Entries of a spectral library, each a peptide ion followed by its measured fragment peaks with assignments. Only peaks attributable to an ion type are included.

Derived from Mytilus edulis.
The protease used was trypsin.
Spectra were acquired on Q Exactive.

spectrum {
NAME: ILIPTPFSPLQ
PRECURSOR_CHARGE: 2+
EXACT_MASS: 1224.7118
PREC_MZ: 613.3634
m=227.1748 i=100 "b(2)"
m=147.0760 i=90 "y(1)"
m=199.1799 i=65 "a(2)"
m=86.0966 i=64 "imm(L/I)"
m=130.0496 i=58 "y(1)-NH3"
m=357.2122 i=49 "y(3)"
m=332.1595 i=33 "internal PFS"
m=211.1434 i=25 "internal IP"
m=183.1487 i=22 "internal IP-CO"
m=444.2437 i=21 "y(4)"
m=314.1491 i=19 "internal PFS-H2O"
m=688.3649 i=19 "y(6)"
m=260.1599 i=17 "y(2)"
m=245.1277 i=15 "internal PF"
m=530.2606 i=14 "internal PTPFS"
m=217.1331 i=12 "internal PF-CO"
m=199.1072 i=12 "internal PT"
m=542.2957 i=11 "internal PFSPL"
m=886.4632 i=10 "y(8)"
m=298.1751 i=8 "internal SPL"
m=171.1122 i=8 "internal PT-CO"
m=340.2581 i=7 "b(3)"
m=181.0965 i=6 "internal PT-H2O"
m=185.0912 i=6 "internal SP"
m=312.1912 i=6 "internal IPT"
m=278.1492 i=5 "internal PTP-H2O"
m=101.0711 i=4 "imm(Q)"
m=429.2131 i=4 "internal PFSP"
m=120.0807 i=4 "imm(F)"
m=157.0966 i=4 "internal SP-CO"
m=280.1649 i=3 "internal SPL-H2O"
m=627.3106 i=3 "internal PTPFSP"
m=324.2282 i=3 "internal LIP"
m=296.1609 i=3 "internal PTP"
m=339.1996 i=3 "y(3)-H2O"
m=670.3509 i=3 "y(6)-H2O"
m=433.2060 i=3 "internal TPFS"
m=294.1812 i=2 "internal IPT-H2O"
m=851.4934 i=2 "b(8)-H2O"
m=426.2333 i=2 "y(4)-H2O"
m=789.4119 i=2 "y(7)"
}
Conf.: firm, 99%

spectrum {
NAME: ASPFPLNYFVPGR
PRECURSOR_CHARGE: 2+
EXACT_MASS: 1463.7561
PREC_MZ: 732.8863
m=1062.5715 i=100 "y(9)"
m=120.0808 i=56 "imm(F)"
m=136.0759 i=35 "imm(Y)"
m=852.4386 i=29 "y(7)"
m=329.1909 i=25 "y(3)"
m=175.1187 i=21 "y(1)"
m=965.5156 i=19 "y(8)"
m=325.1876 i=13 "internal PLN"
m=575.3271 i=8 "y(5)"
m=531.7878 i=7 "y(9) 2+"
m=1209.6395 i=7 "y(10)"
m=238.1166 i=7 "b(3)-H2O"
m=738.3916 i=6 "y(6)"
m=312.1651 i=6 "y(3)-NH3"
m=159.0790 i=5 "b(2)"
}
Conf.: firm, 99%

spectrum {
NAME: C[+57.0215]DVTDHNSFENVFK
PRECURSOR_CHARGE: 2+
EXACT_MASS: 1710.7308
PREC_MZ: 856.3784
m=129.1019 i=100 "y(1)-H2O"
m=294.1800 i=92 "y(2)"
m=276.0637 i=80 "b(2)"
m=120.0802 i=66 "imm(F)"
m=1319.4971 i=59 "b(11)"
m=147.1124 i=52 "y(1)"
m=1205.4368 i=26 "b(10)"
m=776.3606 i=25 "y(13) 2+"
m=130.0861 i=25 "y(1)-NH3"
m=1337.5986 i=25 "y(11)"
m=1418.5706 i=24 "b(12)"
m=375.1313 i=24 "b(3)"
m=1302.4745 i=18 "b(11)-NH3"
m=870.4231 i=17 "y(7)"
m=133.0428 i=14 "a(1)"
m=258.0553 i=13 "b(2)-H2O"
}
Conf.: good, 90%

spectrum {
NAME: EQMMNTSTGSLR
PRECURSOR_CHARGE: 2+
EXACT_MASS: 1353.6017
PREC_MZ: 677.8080
m=835.4265 i=100 "y(8)"
m=1097.5068 i=72 "y(10)"
m=966.4658 i=67 "y(9)"
m=240.0974 i=63 "b(2)-H2O"
m=258.1082 i=46 "b(2)"
m=620.3351 i=45 "y(6)"
m=721.3831 i=43 "y(7)"
m=371.1376 i=42 "b(3)-H2O"
m=104.0529 i=40 "imm(M)"
m=818.3989 i=26 "y(8)-NH3"
m=175.1186 i=21 "y(1)"
m=533.3046 i=19 "y(5)"
m=432.2558 i=16 "y(4)"
m=102.0551 i=16 "a(1)"
m=949.4412 i=14 "y(9)-NH3"
m=241.0802 i=13 "b(2)-NH3"
m=389.1471 i=11 "b(3)"
m=817.4152 i=10 "y(8)-H2O"
m=1080.4757 i=7 "y(10)-NH3"
m=216.0973 i=7 "internal NT"
m=703.3693 i=6 "y(7)-H2O"
m=948.4519 i=6 "y(9)-H2O"
m=288.2015 i=6 "y(2)"
m=1079.4884 i=5 "y(10)-H2O"
m=235.0923 i=5 "internal MM-CO"
m=158.0921 i=5 "y(1)-NH3"
m=263.0872 i=4 "internal MM"
m=101.0710 i=4 "imm(Q)"
m=717.2715 i=4 "b(6)-H2O"
m=604.2805 i=3 "y(11)-H2O 2+"
}
Conf.: firm, 99%